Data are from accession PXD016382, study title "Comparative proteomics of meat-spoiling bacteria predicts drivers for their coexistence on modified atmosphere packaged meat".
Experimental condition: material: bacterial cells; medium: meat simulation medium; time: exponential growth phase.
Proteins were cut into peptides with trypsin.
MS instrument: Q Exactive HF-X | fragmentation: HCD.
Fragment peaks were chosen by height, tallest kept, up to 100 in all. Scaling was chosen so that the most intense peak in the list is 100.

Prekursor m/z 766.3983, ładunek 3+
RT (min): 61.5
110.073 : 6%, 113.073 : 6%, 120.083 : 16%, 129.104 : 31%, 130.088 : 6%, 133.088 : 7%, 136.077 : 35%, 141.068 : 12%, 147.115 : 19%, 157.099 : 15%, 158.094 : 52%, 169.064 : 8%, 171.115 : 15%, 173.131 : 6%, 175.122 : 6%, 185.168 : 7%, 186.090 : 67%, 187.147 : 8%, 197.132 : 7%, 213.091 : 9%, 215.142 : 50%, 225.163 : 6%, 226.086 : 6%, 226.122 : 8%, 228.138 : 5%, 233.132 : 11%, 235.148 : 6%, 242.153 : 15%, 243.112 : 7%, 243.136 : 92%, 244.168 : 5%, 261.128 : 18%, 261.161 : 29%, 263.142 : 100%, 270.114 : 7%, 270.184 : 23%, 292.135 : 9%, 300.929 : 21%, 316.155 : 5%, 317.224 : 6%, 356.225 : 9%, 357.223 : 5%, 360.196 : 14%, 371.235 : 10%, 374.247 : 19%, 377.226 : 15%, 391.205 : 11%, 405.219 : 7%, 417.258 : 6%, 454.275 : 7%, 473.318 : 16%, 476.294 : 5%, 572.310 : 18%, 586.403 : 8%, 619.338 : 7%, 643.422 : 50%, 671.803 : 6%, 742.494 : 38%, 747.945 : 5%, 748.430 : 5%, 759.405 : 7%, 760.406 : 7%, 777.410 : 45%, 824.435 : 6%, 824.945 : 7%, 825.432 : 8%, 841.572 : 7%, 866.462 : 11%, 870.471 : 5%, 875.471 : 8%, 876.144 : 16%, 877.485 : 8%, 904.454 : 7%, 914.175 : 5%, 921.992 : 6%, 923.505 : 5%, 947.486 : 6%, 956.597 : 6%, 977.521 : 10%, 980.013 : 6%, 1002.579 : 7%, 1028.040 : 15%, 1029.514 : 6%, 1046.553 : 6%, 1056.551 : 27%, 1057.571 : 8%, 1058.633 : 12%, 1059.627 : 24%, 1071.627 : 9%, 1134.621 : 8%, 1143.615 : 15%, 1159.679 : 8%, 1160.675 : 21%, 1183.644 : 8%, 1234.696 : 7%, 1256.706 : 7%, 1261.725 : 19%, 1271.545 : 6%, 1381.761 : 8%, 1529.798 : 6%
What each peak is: y(1) +K 147.115 | y(2) +N 261.161 | y(3) +I 374.247 | y(4) +V 473.318 | y(5) +L 586.403 | y(6) +G 643.422 | y(7) +V 742.494 | y(8) +V 841.572 | y(9) +D 956.597 | y(10) +D 1071.627 | y(11) +Y 1234.696 | y(12) +F 1381.761 | y(16)^2 921.992 | y(18)^2 +PD 1028.040 | y(19)^2 +G 1056.551 | b(2) +NA 186.090 | b(3) +G 243.112 | y(1)-H2O 129.104 | y(1)-NH3 130.088 | y(3)-NH3 357.223 | b(2)-NH3 169.064 | b(3)-NH3 226.086 | a(2) 158.094 | p-H2O^3 760.406 | internal AGP 226.122 | internal GPD 270.114 | internal VGL 270.184 | immonium F 120.083 | immonium Y 136.077
Leading candidate: NAGPDFEGKFYDDVVGLVINK
Certainty: 99%
Competing matches: n/a
Modifications: none | Calculated mass: 2296.1376 Da | Mass error: +15.4 ppm | Share of listed intensity explained: 38% | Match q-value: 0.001 | Observed mass: 2296.173 Da